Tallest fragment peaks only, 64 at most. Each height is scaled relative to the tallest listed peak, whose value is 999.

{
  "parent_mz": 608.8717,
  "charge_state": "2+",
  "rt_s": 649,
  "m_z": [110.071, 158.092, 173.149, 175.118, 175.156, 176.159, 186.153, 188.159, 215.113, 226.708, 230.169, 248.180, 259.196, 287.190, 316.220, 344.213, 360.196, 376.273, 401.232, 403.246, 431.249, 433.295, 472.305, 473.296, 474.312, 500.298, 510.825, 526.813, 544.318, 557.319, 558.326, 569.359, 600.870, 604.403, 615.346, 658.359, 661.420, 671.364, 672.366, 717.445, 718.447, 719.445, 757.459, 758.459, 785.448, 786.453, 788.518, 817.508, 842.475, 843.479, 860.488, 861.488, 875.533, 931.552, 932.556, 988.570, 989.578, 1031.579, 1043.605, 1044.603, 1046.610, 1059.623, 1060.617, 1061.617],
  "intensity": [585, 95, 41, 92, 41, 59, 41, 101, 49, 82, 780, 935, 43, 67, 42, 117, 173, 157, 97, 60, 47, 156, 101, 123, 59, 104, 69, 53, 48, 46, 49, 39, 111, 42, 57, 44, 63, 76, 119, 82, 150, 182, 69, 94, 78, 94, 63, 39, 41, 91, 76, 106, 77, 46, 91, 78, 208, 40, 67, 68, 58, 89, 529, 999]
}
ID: [+229.1629]-GGGVGGGIGK[+229.1629], probability 0.90
Modifications: a TMT 6/10/11-plex tag on the N-terminus and a TMT 6/10/11-plex tag on K10 | Formula: C47[13C]8H95N13[15N]2O15 | Precursor error: -4.3 ppm | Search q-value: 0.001 | Source protein: Transmembrane protein (KRATOS, Q9LW52) | Organism: Arabidopsis thaliana | Precursor neutral mass: 1215.729 Da | Residues the ladder does not order: none
Peak annotations: 230.169 -> cleaved tag | 259.196 -> a1 | 287.190 -> b1 | 316.220 -> a2 | 344.213 -> b2 | 376.273 -> y1 | 401.232 -> b3 | 433.295 -> y2 | 472.305 -> a4 | 500.298 -> b4 | 557.319 -> b5 | 671.364 -> b7 | 717.445 -> y6

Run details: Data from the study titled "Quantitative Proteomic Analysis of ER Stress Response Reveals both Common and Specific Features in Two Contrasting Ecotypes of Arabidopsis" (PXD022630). Sample source (organism): Arabidopsis thaliana. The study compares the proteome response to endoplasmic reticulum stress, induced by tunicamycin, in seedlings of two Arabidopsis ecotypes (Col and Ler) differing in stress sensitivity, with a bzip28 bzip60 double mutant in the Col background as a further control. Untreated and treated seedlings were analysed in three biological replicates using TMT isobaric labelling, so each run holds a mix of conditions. Conditions of this sample: material: whole seedlings. The peptides result from digestion with trypsin. The instrument in this experiment was Q Exactive; ions were fragmented by HCD.